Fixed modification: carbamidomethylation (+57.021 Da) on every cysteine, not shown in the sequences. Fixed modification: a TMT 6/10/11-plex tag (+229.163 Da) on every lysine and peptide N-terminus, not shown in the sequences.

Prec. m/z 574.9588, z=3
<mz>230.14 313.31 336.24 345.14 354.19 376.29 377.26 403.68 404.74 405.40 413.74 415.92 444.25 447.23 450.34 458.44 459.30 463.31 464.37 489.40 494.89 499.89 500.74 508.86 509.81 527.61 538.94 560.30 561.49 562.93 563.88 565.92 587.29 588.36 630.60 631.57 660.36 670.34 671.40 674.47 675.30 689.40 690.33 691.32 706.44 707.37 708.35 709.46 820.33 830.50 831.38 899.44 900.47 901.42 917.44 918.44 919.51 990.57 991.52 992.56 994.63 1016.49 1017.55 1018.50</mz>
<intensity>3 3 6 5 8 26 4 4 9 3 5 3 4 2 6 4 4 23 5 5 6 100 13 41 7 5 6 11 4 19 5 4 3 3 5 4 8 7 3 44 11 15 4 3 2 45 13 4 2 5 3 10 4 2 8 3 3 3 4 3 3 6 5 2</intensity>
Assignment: VDPECSVEDSK
Estimated probability: 0.99
Chemical formula: C66[13C]8H121N15[15N]2O27S | Calculated monoisotopic mass: 1721.8548 Da | Precursor error: -0.1 ppm | Organism: Homo sapiens
Fragment ions: 376.29: y1, 377.26: y1+i, 403.68: y5(2+), 444.25: b2, 447.23: y6(2+), 463.31: y2, 464.37: y2+i, 499.89: b7-H2O(2+), 508.86: b7(2+), 560.30: y3-H2O, 561.49: y3-H2O+i, 670.34: b4, 671.40: b4+i, 674.47: b10(2+), 707.37: y4, 708.35: y4+i, 830.50: b5, 831.38: b5+i, 899.44: b6-H2O, 900.47: b6-H2O+i, 917.44: b6, 918.44: b6+i, 1016.49: b7

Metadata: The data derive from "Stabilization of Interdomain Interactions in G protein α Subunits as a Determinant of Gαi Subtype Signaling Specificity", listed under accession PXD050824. The sample comes from Homo sapiens. The protease used was trypsin. Fragmentation was carried out by CID, with Orbitrap Fusion as the instrument. Fragments were measured at unit resolution, so match them within 0.5 m/z.